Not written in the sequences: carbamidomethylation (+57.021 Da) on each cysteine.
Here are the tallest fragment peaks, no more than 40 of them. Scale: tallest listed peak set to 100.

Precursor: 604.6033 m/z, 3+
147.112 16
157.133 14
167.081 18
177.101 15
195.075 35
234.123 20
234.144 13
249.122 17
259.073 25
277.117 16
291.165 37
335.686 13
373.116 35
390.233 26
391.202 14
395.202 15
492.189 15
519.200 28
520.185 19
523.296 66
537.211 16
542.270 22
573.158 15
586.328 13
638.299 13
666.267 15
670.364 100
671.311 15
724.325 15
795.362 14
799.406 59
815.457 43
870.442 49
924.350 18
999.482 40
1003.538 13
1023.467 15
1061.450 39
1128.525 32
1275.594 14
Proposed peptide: QM[Oxidation]NFFEEAEFGYRK - high, 99%
Modifications: oxidation on M2 | Calculated monoisotopic mass: 1810.7985 Da | Error: -5.7 ppm | Explained intensity: 59% | Bond coverage: 8 of 13 | From protein: Tetratricopeptide TPR_2 repeat protein (Fjoh_2590, A5FGQ6) | Organism: Flavobacterium johnsoniae | Precursor neutral mass: 1810.788 Da | Residues the ladder does not order: Q1-F4, G11-R13
Peaks accounted for: [(147.112, "y1"), (249.122, "int. FE-28"), (259.073, "b2-17"), (277.117, "int. FE"), (335.686, "y5^2+"), (373.116, "b3-17"), (391.202, "y6-18^2+"), (519.200, "b4-18"), (520.185, "b4-17"), (523.296, "y4"), (537.211, "b4"), (638.299, "y10^2+"), (666.267, "b5-18"), (670.364, "y5"), (799.406, "y6"), (870.442, "y7"), (924.350, "b7-18"), (999.482, "y8"), (1128.525, "y9"), (1275.594, "y10")]

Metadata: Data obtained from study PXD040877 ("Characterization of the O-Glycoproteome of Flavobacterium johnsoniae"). The sample analysed here came from Flavobacterium johnsoniae UW101. Experimental condition: strain: UW101; material: soluble fraction; extract: SDS-PAGE gel bands, trypsin digest. Peptides were generated by digestion with trypsin. The data come from Orbitrap Fusion Lumos.